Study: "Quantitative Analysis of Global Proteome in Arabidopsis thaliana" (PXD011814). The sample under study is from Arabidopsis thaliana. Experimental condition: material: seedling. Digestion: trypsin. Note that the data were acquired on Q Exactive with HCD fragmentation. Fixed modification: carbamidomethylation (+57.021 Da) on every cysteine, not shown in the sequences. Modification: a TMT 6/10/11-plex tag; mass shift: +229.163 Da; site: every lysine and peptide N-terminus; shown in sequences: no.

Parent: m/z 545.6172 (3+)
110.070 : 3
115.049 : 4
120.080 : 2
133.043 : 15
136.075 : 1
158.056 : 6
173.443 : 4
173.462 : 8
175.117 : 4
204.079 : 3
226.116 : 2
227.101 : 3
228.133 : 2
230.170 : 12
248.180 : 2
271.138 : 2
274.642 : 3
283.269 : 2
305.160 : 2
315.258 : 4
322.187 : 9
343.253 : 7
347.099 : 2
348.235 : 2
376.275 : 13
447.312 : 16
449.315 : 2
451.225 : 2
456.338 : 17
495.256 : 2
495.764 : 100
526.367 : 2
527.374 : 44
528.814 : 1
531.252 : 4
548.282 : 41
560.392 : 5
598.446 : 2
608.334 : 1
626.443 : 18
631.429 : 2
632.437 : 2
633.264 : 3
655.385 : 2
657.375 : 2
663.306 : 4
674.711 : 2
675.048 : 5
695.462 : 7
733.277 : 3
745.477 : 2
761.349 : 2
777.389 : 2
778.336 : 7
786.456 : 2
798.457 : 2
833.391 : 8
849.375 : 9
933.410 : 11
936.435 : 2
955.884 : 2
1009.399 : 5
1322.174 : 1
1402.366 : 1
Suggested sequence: IIAVCADDPEFR - confident, 99%
Chemical formula: C69[13C]4H116N17[15N]O22S | Explained intensity: 46% | Cleavages seen: 11 of 11 | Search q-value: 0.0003 | Protein: Soluble inorganic pyrophosphatase 2 (PPA2, P21216) | Protein positions: 144-155 | Organism: Arabidopsis thaliana | Order not shown by the fragments: none
Interpreted peaks:
120.080 immonium F
133.043 immonium C(cam)
175.117 y1
226.116 y3++
230.170 cleaved tag
274.642 y4++
305.160 y2-NH3
315.258 a1
322.187 y2
343.253 b1
347.099 int(CAD)
451.225 y3
456.338 b2
527.374 b3
531.252 y4-NH3
548.282 y4
598.446 a4
626.443 b4
663.306 y5
778.336 y6
849.375 y7
1009.399 y8